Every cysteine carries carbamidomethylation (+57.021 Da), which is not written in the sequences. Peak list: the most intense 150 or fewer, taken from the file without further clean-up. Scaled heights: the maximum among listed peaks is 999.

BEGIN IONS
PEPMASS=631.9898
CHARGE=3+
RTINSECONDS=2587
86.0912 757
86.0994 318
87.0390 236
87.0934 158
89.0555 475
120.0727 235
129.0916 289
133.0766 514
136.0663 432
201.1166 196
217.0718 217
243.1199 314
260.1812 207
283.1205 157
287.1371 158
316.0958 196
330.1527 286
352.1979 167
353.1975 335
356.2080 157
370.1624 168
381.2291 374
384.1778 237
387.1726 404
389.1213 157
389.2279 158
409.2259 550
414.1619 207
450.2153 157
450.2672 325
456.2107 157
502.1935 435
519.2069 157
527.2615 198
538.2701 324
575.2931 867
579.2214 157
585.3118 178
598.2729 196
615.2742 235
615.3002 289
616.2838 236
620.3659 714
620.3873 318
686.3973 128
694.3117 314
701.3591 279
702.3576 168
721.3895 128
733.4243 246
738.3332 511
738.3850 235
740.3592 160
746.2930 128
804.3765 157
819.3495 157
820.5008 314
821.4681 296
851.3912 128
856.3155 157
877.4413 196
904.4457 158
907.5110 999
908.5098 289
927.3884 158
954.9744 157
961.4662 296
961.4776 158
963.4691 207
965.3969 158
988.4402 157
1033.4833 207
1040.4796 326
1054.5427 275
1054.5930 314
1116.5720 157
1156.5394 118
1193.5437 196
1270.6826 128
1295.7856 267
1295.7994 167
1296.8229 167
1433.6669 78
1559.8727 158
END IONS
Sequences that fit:
#1 (-17.03)-QALLESSQFSSLGLVGFK: 0.90
Precursor error: -21.5 ppm
Cleavages seen: 5 of 17
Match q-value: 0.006
Source protein: Ribonuclease J (rnj, P56185)
Neutral mass: 1892.948 Da
Peak identities:
  907.51 y9
  450.27 y4
  620.39 y6
  820.50 y8
  1054.59 y10
  908.51 y9 13C

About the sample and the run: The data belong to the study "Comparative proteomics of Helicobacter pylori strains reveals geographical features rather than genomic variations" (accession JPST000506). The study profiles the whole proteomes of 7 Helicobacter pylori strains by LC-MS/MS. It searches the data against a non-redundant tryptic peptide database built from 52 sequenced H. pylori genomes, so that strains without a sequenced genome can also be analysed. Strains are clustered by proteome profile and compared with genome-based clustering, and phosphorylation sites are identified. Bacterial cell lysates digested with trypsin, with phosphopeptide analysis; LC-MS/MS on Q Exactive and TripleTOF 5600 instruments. The sample: organism: Helicobacter pylori. Proteins were subjected to digestion with trypsin.